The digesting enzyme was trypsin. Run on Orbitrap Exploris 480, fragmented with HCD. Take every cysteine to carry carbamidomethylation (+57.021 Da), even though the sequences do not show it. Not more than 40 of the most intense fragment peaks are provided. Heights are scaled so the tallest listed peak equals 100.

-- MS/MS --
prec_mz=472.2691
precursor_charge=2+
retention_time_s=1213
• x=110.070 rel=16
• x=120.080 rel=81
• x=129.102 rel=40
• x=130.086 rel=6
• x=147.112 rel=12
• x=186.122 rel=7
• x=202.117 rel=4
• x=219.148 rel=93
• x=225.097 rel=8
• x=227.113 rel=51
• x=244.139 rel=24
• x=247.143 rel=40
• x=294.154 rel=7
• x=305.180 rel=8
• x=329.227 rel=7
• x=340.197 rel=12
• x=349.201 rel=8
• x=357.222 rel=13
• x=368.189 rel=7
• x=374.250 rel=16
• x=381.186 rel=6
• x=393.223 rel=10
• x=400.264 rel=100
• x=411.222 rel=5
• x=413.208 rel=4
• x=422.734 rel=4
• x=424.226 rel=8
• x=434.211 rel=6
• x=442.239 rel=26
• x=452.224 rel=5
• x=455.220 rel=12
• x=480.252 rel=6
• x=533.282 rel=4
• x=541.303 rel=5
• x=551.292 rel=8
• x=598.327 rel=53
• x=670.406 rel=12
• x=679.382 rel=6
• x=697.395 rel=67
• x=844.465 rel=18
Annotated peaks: 110.070 (immonium H); 120.080 (immonium F); 129.102 (y1-H2O); 130.086 (y1-NH3); 147.112 (y1); 219.148 (a2); 225.097 (internal HS); 247.143 (b2); 294.154 (internal GVH); 305.180 (y3); 340.197 (y7-H2O++); 349.201 (y7++); 381.186 (internal GVHS); 393.223 (internal VGVH); 422.734 (y8++); 424.226 (y4-H2O); 442.239 (y4); 541.303 (y5); 598.327 (y6); 679.382 (y7-H2O); 697.395 (y7); 844.465 (y8)
Possible sequences:
1. VFVGVHSAK - 0.99
Chemical formula: C44H70N12O11; Monoisotopic mass: 942.5287 Da; Precursor mass error: -5.4 ppm; Cleavages seen: 7 of 8; Precursor neutral mass: 942.524 Da